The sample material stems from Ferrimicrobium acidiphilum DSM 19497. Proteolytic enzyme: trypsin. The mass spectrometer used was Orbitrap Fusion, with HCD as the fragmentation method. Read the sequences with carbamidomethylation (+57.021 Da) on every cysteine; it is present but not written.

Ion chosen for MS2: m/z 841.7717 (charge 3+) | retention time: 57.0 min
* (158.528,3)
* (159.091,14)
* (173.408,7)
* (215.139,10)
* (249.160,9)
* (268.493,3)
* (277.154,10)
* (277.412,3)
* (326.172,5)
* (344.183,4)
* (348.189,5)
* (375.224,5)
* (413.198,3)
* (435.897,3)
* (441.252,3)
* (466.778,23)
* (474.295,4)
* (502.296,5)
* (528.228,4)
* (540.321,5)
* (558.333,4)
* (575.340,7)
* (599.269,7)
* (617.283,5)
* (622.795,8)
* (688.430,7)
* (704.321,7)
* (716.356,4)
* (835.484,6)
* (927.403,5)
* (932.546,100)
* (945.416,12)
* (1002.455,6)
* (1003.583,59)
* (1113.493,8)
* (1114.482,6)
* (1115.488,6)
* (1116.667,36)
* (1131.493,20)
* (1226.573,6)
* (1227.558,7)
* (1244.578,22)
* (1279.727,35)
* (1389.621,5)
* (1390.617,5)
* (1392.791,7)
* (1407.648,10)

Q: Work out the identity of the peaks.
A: y3 (375.22); y4 (474.30); y5 (575.34); y6 (688.43); y7 (835.48); y8 (932.55); y8 2+ (466.78); y9 (1003.58); y9 2+ (502.30); y10 (1116.67); y11 (1279.73); b3 (344.18); b6 (617.28); b7 (716.36); b9 (945.42); b10 (1131.49); b11 (1244.58); b12 (1407.65); b3-H2O (326.17); b4-H2O (413.20); b5-H2O (528.23); b6-H2O (599.27); b9-H2O (927.40); b10-H2O (1113.49); b10-NH3 (1114.48); b11-H2O (1226.57); b11-NH3 (1227.56); b12-H2O (1389.62); b12-NH3 (1390.62); a2 (215.14); internal LY-CO (249.16); internal LY (277.15); internal YIA (348.19); internal PFITV (558.33); imm. W (159.09); b10-NH3 isotope (1115.49)

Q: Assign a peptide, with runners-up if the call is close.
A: Q[+0.9840]ITSDAVNDWLYIAPFITVIDK 90%